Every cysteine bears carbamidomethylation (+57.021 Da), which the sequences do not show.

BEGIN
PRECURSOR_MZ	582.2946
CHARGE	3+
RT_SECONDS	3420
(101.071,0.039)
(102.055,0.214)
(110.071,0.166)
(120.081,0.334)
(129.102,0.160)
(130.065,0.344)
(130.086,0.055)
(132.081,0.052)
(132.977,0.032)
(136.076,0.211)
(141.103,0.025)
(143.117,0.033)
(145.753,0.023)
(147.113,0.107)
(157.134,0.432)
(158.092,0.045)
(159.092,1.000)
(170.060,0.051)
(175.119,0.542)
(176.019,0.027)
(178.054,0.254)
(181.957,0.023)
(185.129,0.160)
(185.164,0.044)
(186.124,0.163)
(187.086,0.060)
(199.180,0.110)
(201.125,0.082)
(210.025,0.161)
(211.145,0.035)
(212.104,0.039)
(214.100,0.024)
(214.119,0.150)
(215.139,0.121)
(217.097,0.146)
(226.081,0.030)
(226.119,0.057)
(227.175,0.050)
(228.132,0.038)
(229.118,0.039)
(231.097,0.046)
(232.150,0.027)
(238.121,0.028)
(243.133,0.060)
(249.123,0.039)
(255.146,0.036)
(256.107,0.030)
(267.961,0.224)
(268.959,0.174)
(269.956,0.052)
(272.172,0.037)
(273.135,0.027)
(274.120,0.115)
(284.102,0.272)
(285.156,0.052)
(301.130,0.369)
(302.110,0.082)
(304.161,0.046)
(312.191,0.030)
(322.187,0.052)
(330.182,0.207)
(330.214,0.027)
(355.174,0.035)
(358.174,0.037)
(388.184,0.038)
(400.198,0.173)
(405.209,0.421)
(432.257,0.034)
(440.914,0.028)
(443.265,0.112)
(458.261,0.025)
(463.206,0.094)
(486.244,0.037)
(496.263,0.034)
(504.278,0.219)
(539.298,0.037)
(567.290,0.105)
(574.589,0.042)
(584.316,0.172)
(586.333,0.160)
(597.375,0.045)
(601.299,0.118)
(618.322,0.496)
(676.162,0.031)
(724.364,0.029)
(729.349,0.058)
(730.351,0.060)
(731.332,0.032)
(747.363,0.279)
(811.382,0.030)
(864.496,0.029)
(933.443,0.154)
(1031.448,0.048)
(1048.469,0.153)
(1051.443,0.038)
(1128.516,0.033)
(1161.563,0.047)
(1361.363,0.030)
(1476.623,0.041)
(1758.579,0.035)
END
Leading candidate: AIWNVIN(deam)WENVTER, 99%
Mods: deamidation on N7; Monoisotopic mass: 1743.8580 Da; Share of listed intensity explained: 51%; Bond coverage: 10 of 13; Source protein: Superoxide dismutase [Mn], mitochondrial (SOD2, P04179); Organism: Homo sapiens; Measured neutral mass: 1743.862 Da
Fragment annotation: Imm-E (102.055); a2 (157.134); y1-NH3 (158.092); Imm-W (159.092); y1 (175.119); b2 (185.129); int(NV-CO) (186.124); int(VT) (201.125); int(NV) (214.119); int(IN(deam)) (229.118); int(TE) (231.097); int(WN-CO) (273.135); int(WN) (301.130); y2 (304.161); y3-NH3 (388.184); int(WNV) (400.198); y3 (405.209); y4 (504.278); b5-NH3 (567.290); b5 (584.316); y5-NH3 (601.299); y5 (618.322); y6-H2O (729.349); y6 (747.363); y7 (933.443); y8-NH3 (1031.448); y8 (1048.469); y9 (1161.563)

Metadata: Sample organism: Homo sapiens. Experimental condition: material: ejaculated spermatozoa. The protein sample was treated with trypsin for digestion. Fragmented using HCD.